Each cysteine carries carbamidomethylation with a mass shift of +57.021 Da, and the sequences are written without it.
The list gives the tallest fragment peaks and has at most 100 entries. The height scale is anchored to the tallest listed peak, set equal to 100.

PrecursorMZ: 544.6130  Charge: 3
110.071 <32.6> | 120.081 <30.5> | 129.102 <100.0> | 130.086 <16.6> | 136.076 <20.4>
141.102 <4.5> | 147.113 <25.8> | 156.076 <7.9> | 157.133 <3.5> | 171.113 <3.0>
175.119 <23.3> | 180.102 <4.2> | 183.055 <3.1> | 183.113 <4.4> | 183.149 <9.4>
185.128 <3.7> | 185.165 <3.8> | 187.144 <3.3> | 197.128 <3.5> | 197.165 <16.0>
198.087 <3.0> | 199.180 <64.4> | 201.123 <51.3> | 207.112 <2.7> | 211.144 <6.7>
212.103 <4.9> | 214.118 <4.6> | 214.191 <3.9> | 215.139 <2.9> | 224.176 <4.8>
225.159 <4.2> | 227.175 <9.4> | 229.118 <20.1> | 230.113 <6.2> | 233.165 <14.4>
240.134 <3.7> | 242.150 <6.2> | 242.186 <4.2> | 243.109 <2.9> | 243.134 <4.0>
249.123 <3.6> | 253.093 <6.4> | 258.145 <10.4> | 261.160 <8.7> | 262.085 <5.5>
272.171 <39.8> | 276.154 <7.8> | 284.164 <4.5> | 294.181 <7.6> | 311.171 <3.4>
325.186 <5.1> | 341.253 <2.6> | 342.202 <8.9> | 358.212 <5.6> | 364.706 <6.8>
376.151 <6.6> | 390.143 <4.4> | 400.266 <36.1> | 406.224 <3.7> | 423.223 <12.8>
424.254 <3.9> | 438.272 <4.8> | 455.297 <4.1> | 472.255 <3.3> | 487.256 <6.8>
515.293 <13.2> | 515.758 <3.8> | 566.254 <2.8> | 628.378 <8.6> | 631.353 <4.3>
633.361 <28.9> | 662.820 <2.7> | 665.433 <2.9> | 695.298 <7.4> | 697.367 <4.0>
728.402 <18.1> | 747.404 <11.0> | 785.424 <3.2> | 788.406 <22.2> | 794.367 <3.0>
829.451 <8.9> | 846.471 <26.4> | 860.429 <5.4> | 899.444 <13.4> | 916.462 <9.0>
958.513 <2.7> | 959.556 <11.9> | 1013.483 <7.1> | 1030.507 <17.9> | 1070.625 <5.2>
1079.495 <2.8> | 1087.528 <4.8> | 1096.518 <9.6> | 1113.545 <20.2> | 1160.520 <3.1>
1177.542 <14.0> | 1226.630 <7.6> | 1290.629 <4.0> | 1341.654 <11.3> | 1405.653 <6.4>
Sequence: IIDIM[+15.9949]NQCIDKPR (prob. 99%)
Chemical formula: C68H118N20O22S2 | Theoretical neutral mass: 1630.8171 Da | Precursor error: +0.0 ppm | Backbone bonds with an ion: 11 of 12 | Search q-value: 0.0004 | Observed mass: 1630.817 Da
Assignments:
a2: 199.180
y2: 272.171
y3: 400.266
y1: 175.119
y6: 788.406
y9-CH4SO: 1113.545
y8: 1030.507
y9: 1177.542
y7-NH3: 899.444
y4: 515.293
y11-CH4SO: 1341.654
b2: 227.175
y7: 916.462
b3: 342.202
y5: 628.378
y10-CH4SO: 1226.630
y8-NH3: 1013.483
internal DIM[+15.9949]: 376.151
y11: 1405.653
internal M[+15.9949]NQ: 390.143
y10: 1290.629
y8(2+): 515.758
y9-NH3: 1160.520

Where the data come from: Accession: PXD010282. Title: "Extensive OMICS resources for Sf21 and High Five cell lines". The study covers Spodoptera frugiperda and Trichoplusia ni. Conditions of this sample: strain: Sf21; material: cells; extract: tryptic peptides, high pH reversed-phase prefractionated; method: MaxQuant Andromeda peak list, HCD FTMS. The peptides come from proteins digested with trypsin. Multiply charged fragments may be listed at their singly charged m/z, since the data were charge-deconvoluted.